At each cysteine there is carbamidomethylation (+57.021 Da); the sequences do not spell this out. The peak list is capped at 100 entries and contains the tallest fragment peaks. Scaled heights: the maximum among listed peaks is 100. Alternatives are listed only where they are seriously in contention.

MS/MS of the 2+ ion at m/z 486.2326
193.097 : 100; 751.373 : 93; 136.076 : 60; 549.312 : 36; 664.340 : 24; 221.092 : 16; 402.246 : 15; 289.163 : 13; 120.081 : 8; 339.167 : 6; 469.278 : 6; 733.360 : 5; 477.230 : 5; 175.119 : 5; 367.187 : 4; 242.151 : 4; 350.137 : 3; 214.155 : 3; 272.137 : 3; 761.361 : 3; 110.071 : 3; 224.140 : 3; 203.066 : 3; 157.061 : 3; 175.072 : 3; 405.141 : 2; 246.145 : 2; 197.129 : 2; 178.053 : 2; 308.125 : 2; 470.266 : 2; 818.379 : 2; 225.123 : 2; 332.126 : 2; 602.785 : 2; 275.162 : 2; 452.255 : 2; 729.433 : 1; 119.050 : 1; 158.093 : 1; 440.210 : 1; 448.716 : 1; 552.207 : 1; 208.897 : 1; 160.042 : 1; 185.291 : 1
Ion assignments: 120.081 = imm(F) | 136.076 = imm(Y) | 158.093 = y1-NH3 | 175.072 = SD-CO internal | 175.119 = y1 | 193.097 = a2 | 203.066 = SD internal | 221.092 = b2 | 272.137 = y2-NH3 | 275.162 = y4^2 | 289.163 = y2 | 308.125 = b3 | 332.126 = SDF-H2O internal | 350.137 = SDF internal | 367.187 = y6-H2O^2 | 402.246 = y3 | 405.141 = b4-H2O | 448.716 = y7-H2O^2 | 477.230 = precursor-H2O^2 | 549.312 = y4 | 552.207 = b5-H2O | 664.340 = y5 | 733.360 = y6-H2O | 751.373 = y6
Peptide matches:
- GYSDFINR: 0.99
Error: -0.2 ppm
Matched intensity: 88%
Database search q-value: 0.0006
From protein: ATP-dependent RNA helicase DDX1 (DDX1, Q92499)
Precursor neutral mass: 970.451 Da
Peptide ends: one end was not made by the enzyme

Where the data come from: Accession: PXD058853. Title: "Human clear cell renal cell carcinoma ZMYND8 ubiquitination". Species sampled: Homo sapiens. Experimental condition: strain: HEK293T; material: cell lysate immunoprecipitate; genotype: overexpression of tagged ZMYND8, ubiquitin and SPOP. Digested with trypsin. Spectra were acquired on LTQ Orbitrap Elite. These are deconvoluted peaks, so an ion of higher charge, the precursor included, can appear at its 1+ m/z.